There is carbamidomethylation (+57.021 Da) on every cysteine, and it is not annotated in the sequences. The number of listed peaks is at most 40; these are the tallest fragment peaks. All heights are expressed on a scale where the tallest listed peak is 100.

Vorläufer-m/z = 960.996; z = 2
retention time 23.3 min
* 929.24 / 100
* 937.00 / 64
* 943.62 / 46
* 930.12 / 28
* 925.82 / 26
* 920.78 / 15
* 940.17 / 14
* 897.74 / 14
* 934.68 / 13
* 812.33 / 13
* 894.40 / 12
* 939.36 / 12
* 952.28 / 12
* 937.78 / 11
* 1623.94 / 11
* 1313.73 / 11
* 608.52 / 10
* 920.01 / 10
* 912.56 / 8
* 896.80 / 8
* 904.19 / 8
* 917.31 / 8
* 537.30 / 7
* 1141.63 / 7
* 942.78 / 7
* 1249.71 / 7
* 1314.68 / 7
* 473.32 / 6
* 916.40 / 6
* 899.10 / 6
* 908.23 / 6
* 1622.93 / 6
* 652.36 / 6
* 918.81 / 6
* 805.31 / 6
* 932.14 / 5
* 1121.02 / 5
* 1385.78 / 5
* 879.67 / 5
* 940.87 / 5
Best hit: LGKPVITATQM(+15.99)LDSM(+15.99)QR [high, 90%]
Chemical formula: C80H141N23O27S2 | Explained intensity: 18% | Bond coverage: 6 of 16 | Source protein: Pyruvate kinase (pyk, Q99TG5) | Organism: Staphylococcus aureus | Order not shown by the fragments: L1-K3, P4-I6, T7-A8, T9-Q10, M11-L12, S14-R17
Marked peaks:
* 929.24 / 100 ?
* 937.00 / 64 ?
* 943.62 / 46 ?
* 930.12 / 28 ?
* 925.82 / 26 ?
* 920.78 / 15 ?
* 940.17 / 14 ?
* 897.74 / 14 ?
* 934.68 / 13 ?
* 812.33 / 13 y14^2
* 894.40 / 12 y7-H2O
* 939.36 / 12 ?
* 952.28 / 12 p-H2O^2
* 937.78 / 11 ?
* 1623.94 / 11 ?
* 1313.73 / 11 y11
* 608.52 / 10 b6
* 920.01 / 10 ?
* 912.56 / 8 y7
* 896.80 / 8 ?
* 904.19 / 8 ?
* 917.31 / 8 ?
* 537.30 / 7 y4
* 1141.63 / 7 y9
* 942.78 / 7 ?
* 1249.71 / 7 ?
* 1314.68 / 7 y11 isotope
* 473.32 / 6 ?
* 916.40 / 6 ?
* 899.10 / 6 ?
* 908.23 / 6 ?
* 1622.93 / 6 y14
* 652.36 / 6 y5
* 918.81 / 6 ?
* 805.31 / 6 ?
* 932.14 / 5 ?
* 1121.02 / 5 ?
* 1385.78 / 5 ?
* 879.67 / 5 ?
* 940.87 / 5 ?

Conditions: Organism: Staphylococcus aureus. Sample conditions: genotype: srtA deletion; treatment: albumin bait; extract: albumin pull-down. Protein cleavage by trypsin. MS instrument: LTQ Orbitrap Elite | fragmentation: CID. Expect fragment mass errors of up to 0.5 m/z.